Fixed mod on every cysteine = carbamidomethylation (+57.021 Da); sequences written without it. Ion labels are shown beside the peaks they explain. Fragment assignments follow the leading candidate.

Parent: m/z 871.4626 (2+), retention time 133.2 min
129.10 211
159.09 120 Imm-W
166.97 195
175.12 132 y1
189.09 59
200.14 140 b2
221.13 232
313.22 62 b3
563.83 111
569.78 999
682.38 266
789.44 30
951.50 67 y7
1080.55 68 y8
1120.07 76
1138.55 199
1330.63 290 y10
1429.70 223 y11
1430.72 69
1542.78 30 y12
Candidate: AKIVSYEWGEYIKR
Assignment confidence: likely
Runners-up: AKIVSYEWGEYLKR, long shot
These differ only by I and L, which have the same mass.

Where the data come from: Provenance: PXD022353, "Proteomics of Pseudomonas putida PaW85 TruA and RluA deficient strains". The sample derives from Pseudomonas putida KT2440. Conditions of this sample: strain: PaW85 (KT2440 isogenic); material: whole cells; genotype: truA deletion; medium: M9 glucose + casamino acids; time: mid-log phase. Proteolytic enzyme: trypsin. Run on LTQ Orbitrap XL.